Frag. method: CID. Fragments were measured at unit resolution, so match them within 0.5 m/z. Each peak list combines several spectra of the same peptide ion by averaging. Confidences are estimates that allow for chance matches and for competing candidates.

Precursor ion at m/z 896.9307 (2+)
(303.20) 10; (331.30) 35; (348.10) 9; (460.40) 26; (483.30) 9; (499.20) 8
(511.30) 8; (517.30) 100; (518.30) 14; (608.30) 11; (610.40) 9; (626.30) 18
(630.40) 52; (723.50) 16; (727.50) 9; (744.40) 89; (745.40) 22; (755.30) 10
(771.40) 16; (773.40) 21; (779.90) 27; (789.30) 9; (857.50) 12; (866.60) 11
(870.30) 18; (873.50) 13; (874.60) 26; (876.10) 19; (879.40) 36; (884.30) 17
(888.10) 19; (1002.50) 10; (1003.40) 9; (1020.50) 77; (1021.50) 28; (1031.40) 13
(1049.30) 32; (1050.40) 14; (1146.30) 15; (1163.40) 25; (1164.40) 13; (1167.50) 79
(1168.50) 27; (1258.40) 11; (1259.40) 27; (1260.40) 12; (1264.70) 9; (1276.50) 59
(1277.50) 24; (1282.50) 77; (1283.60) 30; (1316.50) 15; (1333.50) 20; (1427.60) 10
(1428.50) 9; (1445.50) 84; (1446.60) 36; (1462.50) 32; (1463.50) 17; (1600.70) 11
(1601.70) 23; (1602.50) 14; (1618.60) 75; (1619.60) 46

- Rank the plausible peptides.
  YAIYDFEFNLGEGVR
P(correct): 0.99

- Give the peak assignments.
  331.30 y3, 460.40 y4, 517.30 y5, 630.40 y6, 744.40 y7, 1020.50 y9, 1167.50 y10, 1282.50 y11, 1445.50 y12, 723.50 y12²⁺, 779.90 y13²⁺, 348.10 b3, 511.30 b4, 626.30 b5, 773.40 b6, 1049.30 b8, 1163.40 b9, 1276.50 b10, 1333.50 b11, 1462.50 b12, 1618.60 b14, 499.20 y5-H2O, 1002.50 y9-H2O, 1427.60 y12-H2O, 608.30 b5-H2O, 755.30 b6-H2O, 884.30 b7-H2O, 1031.40 b8-H2O, 1146.30 b9-NH3, 1258.40 b10-H2O, 1259.40 b10-NH3, 1316.50 b11-NH3, 1600.70 b14-H2O, 1601.70 b14-NH3, 483.30 a4, 888.10 prec-H2O²⁺, 518.30 y5 iso1, 745.40 y7 iso1, 1021.50 y9 iso1, 1050.40 b8 iso1, 1164.40 b9 iso1, 1168.50 y10 iso1, 1260.40 b10-NH3 iso1, 1277.50 b10 iso1, 1283.60 y11 iso1, 1428.50 y12-H2O iso1, 1446.60 y12 iso1, 1463.50 b12 iso1, 1602.50 b14-NH3 iso1, 1619.60 b14 iso1

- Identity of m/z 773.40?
  mz=773.40; ion=b6; description=the first 6 residues (YAIYDF), charge 1+